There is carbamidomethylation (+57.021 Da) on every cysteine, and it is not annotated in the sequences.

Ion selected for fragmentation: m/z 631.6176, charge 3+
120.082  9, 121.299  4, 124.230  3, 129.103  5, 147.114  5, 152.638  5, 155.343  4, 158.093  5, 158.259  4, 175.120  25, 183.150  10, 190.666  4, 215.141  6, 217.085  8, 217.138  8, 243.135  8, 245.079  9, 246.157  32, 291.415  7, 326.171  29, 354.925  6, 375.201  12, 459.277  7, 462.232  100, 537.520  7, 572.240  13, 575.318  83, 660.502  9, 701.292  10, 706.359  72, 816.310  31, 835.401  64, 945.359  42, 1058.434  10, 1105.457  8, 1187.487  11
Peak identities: {"158.093": "y1-NH3", "175.120": "y1", "183.150": "a2", "215.141": "int EL-CO", "217.085": "int SE", "243.135": "int EL", "245.079": "int DE", "246.157": "y2", "326.171": "b3", "375.201": "y3", "462.232": "y4", "572.240": "b5", "575.318": "y5", "701.292": "b6", "706.359": "y6", "816.310": "b7", "835.401": "y7", "945.359": "b8", "1058.434": "b9", "1187.487": "b10"}
Putative peptide: PIDMDEDELEMLSEAR (prob. 99%)
Monoisotopic mass: 1891.8179 Da
Protein match: Cell division cycle 5-like protein (CDC5L, Q99459)
Neutral mass: 1891.831 Da

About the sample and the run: Biological source: Homo sapiens. Note that fragmentation was by HCD.